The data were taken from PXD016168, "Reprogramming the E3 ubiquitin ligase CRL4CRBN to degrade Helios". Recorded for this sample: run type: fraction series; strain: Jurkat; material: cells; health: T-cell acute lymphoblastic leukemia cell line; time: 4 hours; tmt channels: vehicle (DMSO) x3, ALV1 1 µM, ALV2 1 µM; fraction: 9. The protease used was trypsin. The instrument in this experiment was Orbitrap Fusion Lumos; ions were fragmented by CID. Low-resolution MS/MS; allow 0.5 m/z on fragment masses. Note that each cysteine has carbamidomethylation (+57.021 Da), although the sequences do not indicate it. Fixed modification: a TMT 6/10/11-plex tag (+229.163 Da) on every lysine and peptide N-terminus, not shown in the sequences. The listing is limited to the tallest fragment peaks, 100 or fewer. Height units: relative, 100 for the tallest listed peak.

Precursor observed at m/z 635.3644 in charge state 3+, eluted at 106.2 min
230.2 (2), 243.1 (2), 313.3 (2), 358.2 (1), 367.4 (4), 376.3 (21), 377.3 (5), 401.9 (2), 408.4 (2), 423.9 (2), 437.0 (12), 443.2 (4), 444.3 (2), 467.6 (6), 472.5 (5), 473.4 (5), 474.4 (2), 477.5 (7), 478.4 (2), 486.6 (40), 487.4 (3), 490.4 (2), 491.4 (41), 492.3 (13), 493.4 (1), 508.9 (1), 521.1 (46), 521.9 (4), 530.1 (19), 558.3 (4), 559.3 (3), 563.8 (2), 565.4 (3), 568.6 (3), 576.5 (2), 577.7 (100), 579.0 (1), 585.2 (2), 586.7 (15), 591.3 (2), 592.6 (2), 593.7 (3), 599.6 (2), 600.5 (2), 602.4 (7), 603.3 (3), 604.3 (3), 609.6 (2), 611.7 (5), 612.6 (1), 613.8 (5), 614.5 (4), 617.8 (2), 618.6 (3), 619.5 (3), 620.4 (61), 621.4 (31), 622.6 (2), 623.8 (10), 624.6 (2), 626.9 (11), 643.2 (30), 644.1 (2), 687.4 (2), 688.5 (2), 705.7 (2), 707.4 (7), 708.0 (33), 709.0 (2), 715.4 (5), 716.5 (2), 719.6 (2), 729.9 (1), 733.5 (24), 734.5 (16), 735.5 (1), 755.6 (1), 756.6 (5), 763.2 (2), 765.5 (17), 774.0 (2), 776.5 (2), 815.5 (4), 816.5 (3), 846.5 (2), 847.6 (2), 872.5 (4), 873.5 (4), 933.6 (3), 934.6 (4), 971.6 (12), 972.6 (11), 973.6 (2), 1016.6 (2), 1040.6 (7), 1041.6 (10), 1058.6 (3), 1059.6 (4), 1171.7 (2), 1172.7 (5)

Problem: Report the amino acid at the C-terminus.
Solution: K, lysine.

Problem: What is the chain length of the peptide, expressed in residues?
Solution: The peptide has 13 residues.

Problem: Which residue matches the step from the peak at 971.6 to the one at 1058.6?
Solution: Observed difference: 87.0. Matching residue: serine (S). Residue mass: 87.0.

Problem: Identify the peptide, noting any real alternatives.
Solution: VTQEQGVSLLEDK, probability 99%

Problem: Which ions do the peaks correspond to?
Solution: {"376.3": "y1+", "377.3": "y1+ iso1", "437.0": "b6++", "473.4": "y2-H2O+", "474.4": "y2-H2O+ iso1", "486.6": "b7++", "491.4": "y2+", "492.3": "y2+ iso1", "521.1": "b8-H2O++", "530.1": "b8++", "558.3": "b3+", "577.7": "b9-H2O++", "586.7": "b9++", "602.4": "y3-H2O+", "620.4": "y3+", "621.4": "y3+ iso1", "643.2": "b10++", "733.5": "y4+", "815.5": "b5+", "816.5": "b5+ iso1", "872.5": "b6+", "933.6": "y6+", "971.6": "b7+", "1040.6": "b8-H2O+", "1041.6": "b8-NH3+", "1058.6": "b8+", "1171.7": "b9+"}

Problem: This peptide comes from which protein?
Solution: Unconventional myosin-IXb (MYO9B, Q13459), residues 1182 to 1194.